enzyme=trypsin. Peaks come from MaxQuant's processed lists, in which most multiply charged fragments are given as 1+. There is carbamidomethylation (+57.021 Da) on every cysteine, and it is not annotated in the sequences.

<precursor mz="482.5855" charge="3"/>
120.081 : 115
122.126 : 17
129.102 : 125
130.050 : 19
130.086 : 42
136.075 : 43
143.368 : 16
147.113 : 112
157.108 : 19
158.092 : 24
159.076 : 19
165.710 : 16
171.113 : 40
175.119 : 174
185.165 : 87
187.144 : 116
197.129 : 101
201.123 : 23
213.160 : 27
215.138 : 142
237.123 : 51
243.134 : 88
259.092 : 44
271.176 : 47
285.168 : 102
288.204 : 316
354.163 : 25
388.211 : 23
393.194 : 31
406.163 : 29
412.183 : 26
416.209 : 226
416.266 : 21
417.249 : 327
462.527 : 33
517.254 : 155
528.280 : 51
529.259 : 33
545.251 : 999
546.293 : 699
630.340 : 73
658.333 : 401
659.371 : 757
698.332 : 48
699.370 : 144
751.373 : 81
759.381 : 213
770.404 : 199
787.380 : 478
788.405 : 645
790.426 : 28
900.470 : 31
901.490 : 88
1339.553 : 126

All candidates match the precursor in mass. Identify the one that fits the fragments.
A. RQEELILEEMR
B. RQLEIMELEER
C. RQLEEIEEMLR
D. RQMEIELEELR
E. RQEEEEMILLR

Chosen: D (RQMEIELEELR).

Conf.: 99%
Fragment annotation:
m/z 175.119: y1 +R
m/z 288.204: y2 +L
m/z 417.249: y3 +E
m/z 546.293: y4 +E
m/z 659.371: y5 +L
m/z 788.405: y6 +E
m/z 901.490: y7 +I
m/z 285.168: b2 +RQ
m/z 416.209: b3 +M
m/z 545.251: b4 +E
m/z 658.333: b5 +I
m/z 787.380: b6 +E
m/z 900.470: b7 +L
m/z 157.108: y1-H2O
m/z 158.092: y1-NH3
m/z 271.176: y2-NH3
m/z 528.280: y4-H2O
m/z 529.259: y4-NH3
m/z 770.404: y6-H2O
m/z 388.211: a3
m/z 517.254: a4
m/z 630.340: a5
m/z 759.381: a6
m/z 215.138: internal EI-CO
m/z 243.134: internal EI
m/z 259.092: internal EE